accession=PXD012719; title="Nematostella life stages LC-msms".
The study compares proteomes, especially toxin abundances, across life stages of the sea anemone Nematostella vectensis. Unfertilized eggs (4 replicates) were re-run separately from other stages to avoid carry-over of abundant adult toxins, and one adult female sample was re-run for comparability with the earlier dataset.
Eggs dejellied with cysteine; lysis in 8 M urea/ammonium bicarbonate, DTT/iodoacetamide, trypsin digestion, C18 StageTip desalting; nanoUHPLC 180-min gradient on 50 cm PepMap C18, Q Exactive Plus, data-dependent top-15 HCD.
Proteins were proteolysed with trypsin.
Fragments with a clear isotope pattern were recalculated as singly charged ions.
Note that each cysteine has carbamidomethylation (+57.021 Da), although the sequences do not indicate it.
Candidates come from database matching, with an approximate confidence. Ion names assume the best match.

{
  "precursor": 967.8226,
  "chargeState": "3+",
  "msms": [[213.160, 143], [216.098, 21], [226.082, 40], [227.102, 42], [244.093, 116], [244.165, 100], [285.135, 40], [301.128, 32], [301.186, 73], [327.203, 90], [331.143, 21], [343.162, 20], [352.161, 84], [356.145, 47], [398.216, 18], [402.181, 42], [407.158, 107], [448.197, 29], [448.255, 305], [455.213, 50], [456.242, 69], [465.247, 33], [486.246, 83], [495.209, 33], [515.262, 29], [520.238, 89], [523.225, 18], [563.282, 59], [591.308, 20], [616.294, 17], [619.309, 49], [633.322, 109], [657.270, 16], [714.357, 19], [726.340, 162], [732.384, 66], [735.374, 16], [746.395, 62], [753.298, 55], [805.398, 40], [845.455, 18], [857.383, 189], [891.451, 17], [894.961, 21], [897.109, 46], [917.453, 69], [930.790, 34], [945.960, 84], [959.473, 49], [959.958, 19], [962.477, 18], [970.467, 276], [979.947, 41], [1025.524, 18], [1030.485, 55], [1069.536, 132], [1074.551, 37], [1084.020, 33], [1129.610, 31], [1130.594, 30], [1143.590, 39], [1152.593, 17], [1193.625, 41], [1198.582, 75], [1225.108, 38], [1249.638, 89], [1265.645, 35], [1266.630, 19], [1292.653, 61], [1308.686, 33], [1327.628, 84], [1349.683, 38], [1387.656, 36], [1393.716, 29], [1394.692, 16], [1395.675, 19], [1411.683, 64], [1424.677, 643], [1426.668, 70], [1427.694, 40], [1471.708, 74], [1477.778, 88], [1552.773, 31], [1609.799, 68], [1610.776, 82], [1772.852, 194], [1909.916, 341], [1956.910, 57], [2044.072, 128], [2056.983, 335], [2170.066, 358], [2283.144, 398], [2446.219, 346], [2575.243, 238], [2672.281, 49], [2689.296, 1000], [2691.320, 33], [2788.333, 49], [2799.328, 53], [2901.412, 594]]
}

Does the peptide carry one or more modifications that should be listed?
None.

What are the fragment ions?
  244.165 y_2 +PK
  301.186 y_3 +G
  448.255 y_4 +F
  563.282 y_5 +D
  726.340 y_6 +Y
  857.383 y_7 +M
  970.467 y_8 +L
  1069.536 y_9 +V
  1198.582 y_10 +E
  1327.628 y_11 +E
  1424.677 y_12 +P
  1552.773 y_13 +K
  1609.799 y_14 +G
  805.398 y_14 2+
  1772.852 y_15 +Y
  1909.916 y_16 +H
  2056.983 y_17 +F
  2170.066 y_18 +L
  2283.144 y_19 +L
  2446.219 y_20 +Y
  2575.243 y_21 +E
  2689.296 y_22 +N
  897.109 y_22 3+
  2788.333 y_23 +V
  1394.692 y_23 2+
  213.160 b_2 +LV
  327.203 b_3 +N
  456.242 b_4 +E
  619.309 b_5 +Y
  732.384 b_6 +L
  1129.610 b_9 +LFH
  1292.653 b_10 +Y
  1349.683 b_11 +G
  1477.778 b_12 +K
  2672.281 y_22-NH3
  591.308 a_5
  216.098 NE-CO internal
  226.082 NE-H2O internal
  227.102 PE internal
  244.093 NE internal
  285.135 FH internal
  301.128 HY internal
  343.162 VNE internal
  356.145 PEE internal
  398.216 LFH internal
  407.158 NEY internal
  448.197 FHY internal
  455.213 PEEV internal
  486.246 HYGK internal
  520.238 NEYL internal
  523.225 LMYD internal

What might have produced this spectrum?
LVNEYLLFHYGKPEEVLMYDFGPK
Probability: 99%
Other possibilities: nothing close